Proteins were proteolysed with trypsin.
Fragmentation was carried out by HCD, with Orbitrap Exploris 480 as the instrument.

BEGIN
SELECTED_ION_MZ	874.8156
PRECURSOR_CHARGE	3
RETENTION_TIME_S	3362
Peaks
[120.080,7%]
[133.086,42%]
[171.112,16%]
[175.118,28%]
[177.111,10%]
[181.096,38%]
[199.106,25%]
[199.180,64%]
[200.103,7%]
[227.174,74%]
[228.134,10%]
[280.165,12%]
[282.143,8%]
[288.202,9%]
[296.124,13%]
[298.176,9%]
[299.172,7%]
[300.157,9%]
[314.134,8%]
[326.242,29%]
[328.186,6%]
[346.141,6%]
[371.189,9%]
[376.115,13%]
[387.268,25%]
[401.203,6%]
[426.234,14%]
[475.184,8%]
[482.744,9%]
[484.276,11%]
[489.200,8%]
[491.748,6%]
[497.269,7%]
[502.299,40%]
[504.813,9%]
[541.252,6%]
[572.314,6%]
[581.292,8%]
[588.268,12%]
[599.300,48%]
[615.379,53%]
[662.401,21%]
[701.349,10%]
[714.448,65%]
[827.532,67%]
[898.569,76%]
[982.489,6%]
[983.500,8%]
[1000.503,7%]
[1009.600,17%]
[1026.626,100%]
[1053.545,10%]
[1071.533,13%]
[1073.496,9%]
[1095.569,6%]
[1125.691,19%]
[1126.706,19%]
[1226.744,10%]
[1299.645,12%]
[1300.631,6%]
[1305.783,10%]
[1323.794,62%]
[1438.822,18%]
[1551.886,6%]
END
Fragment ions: y1 at 175.118; y3 at 387.268; y4 at 502.299; y5 at 615.379; y6 at 714.448; y7 at 827.532; y8 at 898.569; y9 at 1026.626; y10 at 1125.691; y11 at 1226.744; y12 at 1323.794; y12^2 at 662.401; y13 at 1438.822; b2 at 227.174; b3 at 326.242; b5 at 572.314; b6 at 701.349; b9 at 1000.503; b10 at 1071.533; b12 at 1299.645; y9-NH3 at 1009.600; y9-H2O^2 at 504.813; y12-H2O at 1305.783; b9-H2O at 982.489; a2 at 199.180; int. PT-CO at 171.112; int. PT-H2O at 181.096; int. PT at 199.106; int. QA at 200.103; int. VQ at 228.134; int. PTV-H2O at 280.165; int. DPT-H2O at 296.124; int. PTV at 298.176; int. VQA at 299.172; int. DPT at 314.134; int. VLD at 328.186; int. VMD at 346.141; int. PTTA at 371.189; int. MDE at 376.115; int. TALD at 401.203; int. PTVQ at 426.234; int. VMDE at 475.184; int. PTTAL at 484.276; int. PTVQA at 497.269; int. PTTALD at 599.300
Likeliest peptide: ILVMDEPTTALDPTVQALVLDIVR
Estimated probability: 70%
Runners-up: IIVMDEPTTALDPTVQALVLDVIR - 15%
Measured neutral mass: 2621.425 Da